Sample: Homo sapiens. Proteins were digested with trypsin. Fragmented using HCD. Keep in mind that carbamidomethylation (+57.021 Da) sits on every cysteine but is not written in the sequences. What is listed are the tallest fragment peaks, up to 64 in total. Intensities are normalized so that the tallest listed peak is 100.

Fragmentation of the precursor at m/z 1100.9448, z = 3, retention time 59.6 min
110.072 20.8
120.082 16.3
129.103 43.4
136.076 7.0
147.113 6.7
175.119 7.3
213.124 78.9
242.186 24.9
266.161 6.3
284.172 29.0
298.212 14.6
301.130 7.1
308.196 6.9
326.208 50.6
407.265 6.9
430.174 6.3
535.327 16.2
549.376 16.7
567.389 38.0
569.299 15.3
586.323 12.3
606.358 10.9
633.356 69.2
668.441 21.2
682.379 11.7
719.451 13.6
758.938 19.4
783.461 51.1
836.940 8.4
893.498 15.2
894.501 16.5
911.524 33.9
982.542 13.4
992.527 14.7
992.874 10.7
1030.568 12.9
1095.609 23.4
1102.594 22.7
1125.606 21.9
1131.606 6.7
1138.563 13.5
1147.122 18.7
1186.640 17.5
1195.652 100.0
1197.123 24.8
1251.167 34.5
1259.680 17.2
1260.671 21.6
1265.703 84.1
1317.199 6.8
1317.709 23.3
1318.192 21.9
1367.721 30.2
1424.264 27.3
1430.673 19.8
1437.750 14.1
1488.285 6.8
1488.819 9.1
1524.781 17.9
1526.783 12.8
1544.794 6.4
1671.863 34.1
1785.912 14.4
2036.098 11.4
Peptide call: (+42.01)-AVLKLTDQPPLVQAIFSGDPEEIRMLIHK
Chance of being right: 99%
Calculated mass: 3299.7952 Da
Precursor error: +5.3 ppm
From protein: Serine/threonine-protein phosphatase 6 regulatory ankyrin repeat subunit B (ANKRD44, Q8N8A2)
Residues: 2-30
Measured neutral mass: 3299.813 Da
Stretches of unproven order: A1-V2, P10-V12, Q13-A14, G18-D19, P20-E21, E22-I27
Peaks accounted for:
- y1, 147.113
- y2, 284.172
- y10, 1265.703
- y10^2, 633.356
- y12, 1437.750
- y13, 1524.781
- y14, 1671.863
- y17^2, 992.527
- y20^2, 1147.122
- y21^2, 1195.652
- y22^2, 1259.680
- y23^2, 1317.199
- y24^2, 1367.721
- y25^2, 1424.264
- y26^2, 1488.285
- b2, 213.124
- b3, 326.208
- b5, 567.389
- b6, 668.441
- b7, 783.461
- b8, 911.524
- b14^2, 758.938
- b19, 2036.098
- b21^2, 1131.606
- y1-18, 129.103
- y2-18, 266.161
- y21-18^2, 1186.640
- y22-17^2, 1251.167
- b3-18, 308.196
- b5-18, 549.376
- b8-18, 893.498
- b8-17, 894.501
- a3, 298.212
- int(LK), 242.186
- int(PPLV), 407.265
- int(PPLVQ), 535.327
- int(PPLVQA), 606.358
- imm(H), 110.072
- imm(F), 120.082